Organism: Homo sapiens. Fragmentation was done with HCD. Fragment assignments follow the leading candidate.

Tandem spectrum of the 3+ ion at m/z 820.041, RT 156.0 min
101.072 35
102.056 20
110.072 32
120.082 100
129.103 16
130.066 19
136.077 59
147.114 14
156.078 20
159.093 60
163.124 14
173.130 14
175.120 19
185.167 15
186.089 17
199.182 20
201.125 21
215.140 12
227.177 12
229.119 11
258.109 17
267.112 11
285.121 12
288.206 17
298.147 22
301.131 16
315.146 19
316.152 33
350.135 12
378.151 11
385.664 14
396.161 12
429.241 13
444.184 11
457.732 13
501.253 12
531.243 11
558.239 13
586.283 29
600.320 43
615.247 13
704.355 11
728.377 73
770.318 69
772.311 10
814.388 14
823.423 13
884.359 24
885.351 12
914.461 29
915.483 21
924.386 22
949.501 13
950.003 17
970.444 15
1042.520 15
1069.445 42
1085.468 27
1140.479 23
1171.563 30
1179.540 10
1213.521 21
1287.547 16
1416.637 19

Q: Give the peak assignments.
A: 156.078: y1 +H | 285.121: y2 +E | 558.239: y4 +C[Carbamidomethyl]L | 770.318: y6 +PD | 385.664: y6(2+) | 884.359: y7 +N | 1069.445: y9 +GQ | 1140.479: y10 +A | 1287.547: y11 +F | 301.131: b2 +HY | 501.253: b4 +SL | 600.320: b5 +V | 728.377: b6 +Q | 914.461: b7 +W | 457.732: b7(2+) | 1042.520: b8 +Q | 1171.563: b9 +E | 586.283: b9(2+) | 267.112: y2-H2O | 173.130: int. SL-CO | 186.089: int. GQ | 201.125: int. SL | 258.109: int. QE | 315.146: int. QW | 615.247: int. PDC[Carbamidomethyl]LE | 101.072: immonium Q | 102.056: immonium E | 110.072: immonium H | 120.082: immonium F | 136.077: immonium Y | 159.093: immonium W

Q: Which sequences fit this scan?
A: HYSLVQWQEFAGQNPDC[Carbamidomethyl]LEH [confident]

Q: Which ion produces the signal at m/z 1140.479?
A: m/z 1140.479, ion y10, the last 10 residues (AGQNPDCLEH), charge 1+.